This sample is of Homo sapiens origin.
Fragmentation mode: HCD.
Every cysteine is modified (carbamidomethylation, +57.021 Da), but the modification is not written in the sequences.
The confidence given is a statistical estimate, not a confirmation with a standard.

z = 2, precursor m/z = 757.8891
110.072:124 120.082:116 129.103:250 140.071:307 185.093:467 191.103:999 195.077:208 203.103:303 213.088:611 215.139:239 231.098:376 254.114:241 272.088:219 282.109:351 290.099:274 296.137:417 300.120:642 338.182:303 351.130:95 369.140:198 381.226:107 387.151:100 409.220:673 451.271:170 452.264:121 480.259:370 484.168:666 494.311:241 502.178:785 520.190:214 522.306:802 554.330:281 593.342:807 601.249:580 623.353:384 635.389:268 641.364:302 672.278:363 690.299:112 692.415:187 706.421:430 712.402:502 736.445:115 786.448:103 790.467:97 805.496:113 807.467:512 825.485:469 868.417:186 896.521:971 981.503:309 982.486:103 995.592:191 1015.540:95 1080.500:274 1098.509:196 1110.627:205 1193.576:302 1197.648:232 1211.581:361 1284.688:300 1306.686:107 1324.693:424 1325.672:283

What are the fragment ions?
y2+ (191.103); y9+ (896.521); b5-H2O+ (502.178); internal-LASH (409.220); b3-H2O+ (300.120); b2-H2O+ (213.088); b6-H2O+ (601.249); y8-H2O+ (807.467); y7+ (712.402); y8+ (825.485); b13+ (1324.693); internal-ASH (296.137); y6-H2O+ (623.353); b2+ (231.098); b7-H2O+ (672.278); b12+ (1211.581); a2+ (203.103); internal-SHI (338.182); b12-H2O+ (1193.576); y6+ (641.364); y13+ (1284.688); y5+ (554.330); internal-SSD (290.099); b11-H2O+ (1080.500); internal-LT (215.139); y12+ (1197.648); internal-SSD-H2O (272.088); b5+ (520.190); y11+ (1110.627); b11+ (1098.509); y10+ (995.592); internal-SHIL (451.271); imm. H (110.072); b7+ (690.299); b4-H2O+ (387.151)

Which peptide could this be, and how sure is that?
ETSSDVALASHILTA (prob. 99%)

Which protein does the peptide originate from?
DNA fragmentation factor subunit alpha (DFFA, O00273), residues 230 to 244.

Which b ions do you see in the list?
b2, b5, b7, b11, b12 and b13.

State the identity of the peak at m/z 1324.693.
Assignment for m/z 1324.693: b13+, i.e. the first 13 residues (ETSSDVALASHIL), charge 1+.